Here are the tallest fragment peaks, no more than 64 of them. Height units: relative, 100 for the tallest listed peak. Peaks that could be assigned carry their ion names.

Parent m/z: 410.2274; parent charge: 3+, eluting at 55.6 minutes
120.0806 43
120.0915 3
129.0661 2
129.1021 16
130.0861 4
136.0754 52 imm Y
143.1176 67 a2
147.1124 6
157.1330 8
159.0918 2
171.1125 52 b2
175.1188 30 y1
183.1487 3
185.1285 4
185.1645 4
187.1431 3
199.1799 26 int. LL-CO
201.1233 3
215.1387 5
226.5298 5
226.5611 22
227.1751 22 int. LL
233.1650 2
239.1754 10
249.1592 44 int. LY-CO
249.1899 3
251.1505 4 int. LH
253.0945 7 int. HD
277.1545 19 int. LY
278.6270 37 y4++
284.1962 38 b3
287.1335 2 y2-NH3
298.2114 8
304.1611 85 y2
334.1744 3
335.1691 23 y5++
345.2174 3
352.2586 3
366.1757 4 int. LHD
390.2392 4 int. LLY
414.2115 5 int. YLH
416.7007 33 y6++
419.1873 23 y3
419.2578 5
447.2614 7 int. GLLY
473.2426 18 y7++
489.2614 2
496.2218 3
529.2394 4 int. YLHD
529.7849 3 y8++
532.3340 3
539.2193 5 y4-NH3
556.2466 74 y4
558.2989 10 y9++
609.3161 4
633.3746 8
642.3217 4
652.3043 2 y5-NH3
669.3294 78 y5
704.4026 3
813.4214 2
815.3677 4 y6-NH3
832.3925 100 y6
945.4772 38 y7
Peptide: LGLLYLHDER
Estimated probability: 0.99
Modifications: none
Chemical formula: C56H89N15O16
Calculated mass: 1227.6612 Da
Explained intensity: 82%
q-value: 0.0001
Taxon: Fervidobacterium pennivorans
Precursor neutral mass: 1227.660 Da

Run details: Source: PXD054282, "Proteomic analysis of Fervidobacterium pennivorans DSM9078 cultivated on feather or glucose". The sample material stems from Fervidobacterium pennivorans DSM 9078. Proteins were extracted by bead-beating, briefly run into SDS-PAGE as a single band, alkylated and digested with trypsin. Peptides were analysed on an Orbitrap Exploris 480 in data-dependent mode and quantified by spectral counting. Protease: trypsin. Instrument of acquisition: Orbitrap Exploris 480.